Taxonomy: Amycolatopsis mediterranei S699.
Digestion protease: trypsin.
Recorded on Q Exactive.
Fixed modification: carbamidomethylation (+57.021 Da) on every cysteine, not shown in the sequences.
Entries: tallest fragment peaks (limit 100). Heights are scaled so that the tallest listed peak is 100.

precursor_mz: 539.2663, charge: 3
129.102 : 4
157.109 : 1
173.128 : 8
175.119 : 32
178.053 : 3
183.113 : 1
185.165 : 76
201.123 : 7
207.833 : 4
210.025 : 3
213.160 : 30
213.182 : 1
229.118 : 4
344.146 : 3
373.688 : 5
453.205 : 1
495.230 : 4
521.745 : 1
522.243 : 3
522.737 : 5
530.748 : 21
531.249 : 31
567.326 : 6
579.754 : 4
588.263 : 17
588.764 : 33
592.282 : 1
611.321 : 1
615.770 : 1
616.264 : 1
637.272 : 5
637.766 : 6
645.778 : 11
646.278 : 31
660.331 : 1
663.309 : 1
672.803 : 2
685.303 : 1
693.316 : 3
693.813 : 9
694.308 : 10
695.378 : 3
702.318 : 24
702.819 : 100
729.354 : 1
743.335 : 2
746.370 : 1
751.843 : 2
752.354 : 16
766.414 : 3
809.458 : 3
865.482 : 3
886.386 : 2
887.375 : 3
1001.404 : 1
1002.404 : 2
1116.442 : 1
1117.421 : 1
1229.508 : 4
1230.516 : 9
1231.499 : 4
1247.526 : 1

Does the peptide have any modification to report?
No, there is none to report.

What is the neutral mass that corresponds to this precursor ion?
Evaluating 3 × (m/z − 1.00728) gives 1614.777 Da.

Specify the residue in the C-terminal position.
Arginine [R].

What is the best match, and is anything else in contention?
LVLDDAGGEHRYDR, probability 99%

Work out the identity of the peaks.
157.109 → y1-H2O
175.119 → y1
185.165 → a2
201.123 → internal-LD-CO
213.160 → b2
229.118 → internal-LD
344.146 → internal-LDD
373.688 → y5²⁺
453.205 → y3
495.230 → y8²⁺
521.745 → y9-H2O²⁺
530.748 → y9²⁺
579.754 → y10-NH3²⁺
588.263 → y10²⁺
592.282 → y4-NH3
645.778 → y11²⁺
693.316 → y12-H2O²⁺
702.318 → y12²⁺
743.335 → y13-NH3²⁺
746.370 → y5

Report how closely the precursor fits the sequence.
Theoretical m/z = 539.2656, thus error = +1.3 ppm.

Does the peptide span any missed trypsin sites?
missed=1; after R11.